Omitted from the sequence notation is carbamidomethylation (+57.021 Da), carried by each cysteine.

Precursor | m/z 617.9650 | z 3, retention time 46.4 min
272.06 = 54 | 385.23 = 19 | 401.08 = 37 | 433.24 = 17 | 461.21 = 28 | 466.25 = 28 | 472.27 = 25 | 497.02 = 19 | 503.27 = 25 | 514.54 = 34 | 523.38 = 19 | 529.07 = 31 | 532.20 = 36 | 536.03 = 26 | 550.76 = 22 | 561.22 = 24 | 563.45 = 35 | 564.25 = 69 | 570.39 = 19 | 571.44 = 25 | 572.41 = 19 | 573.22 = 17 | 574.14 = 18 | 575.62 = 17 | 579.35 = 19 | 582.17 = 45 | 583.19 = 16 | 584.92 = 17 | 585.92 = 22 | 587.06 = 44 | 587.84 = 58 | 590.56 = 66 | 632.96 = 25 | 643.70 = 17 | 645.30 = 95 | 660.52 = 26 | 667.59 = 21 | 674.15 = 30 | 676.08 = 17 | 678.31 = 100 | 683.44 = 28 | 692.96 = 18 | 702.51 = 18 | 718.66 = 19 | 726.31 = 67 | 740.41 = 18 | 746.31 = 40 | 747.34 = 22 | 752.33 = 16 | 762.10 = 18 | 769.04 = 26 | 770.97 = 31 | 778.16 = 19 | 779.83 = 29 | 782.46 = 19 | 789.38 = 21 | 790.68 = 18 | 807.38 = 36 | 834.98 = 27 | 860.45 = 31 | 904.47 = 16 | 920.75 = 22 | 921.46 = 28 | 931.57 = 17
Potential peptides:
#1 [Formyl]-FEKVITNANENYEPR 0.75
#2 FEK[Formyl]VITNANENYEPR 0.15
The site of the modification is ambiguous.
Observed mass: 1850.873 Da
Peak assignments under the best match: 272.06 = y2; 401.08 = y3; 433.24 = b3; 461.21 = y7(2+); 466.25 = b8(2+); 523.38 = b9(2+); 532.20 = b4; 564.25 = y4; 587.84 = b10(2+); 645.30 = b5; 678.31 = y5; 726.31 = b12(2+); 746.31 = b6; 747.34 = b6 iso1; 807.38 = y6; 860.45 = b7; 921.46 = y7

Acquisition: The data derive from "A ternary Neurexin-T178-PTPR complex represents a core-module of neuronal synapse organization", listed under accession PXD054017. Organisms in this study: Mus musculus and Rattus norvegicus. The sample: material: brain membrane fraction; treatment: affinity purification with anti-CBLN4; method: Orbitrap Elite, CID top10. For digestion, trypsin was used. The technique used to fragment the peptides was CID. Fragment tolerance: 0.5 m/z.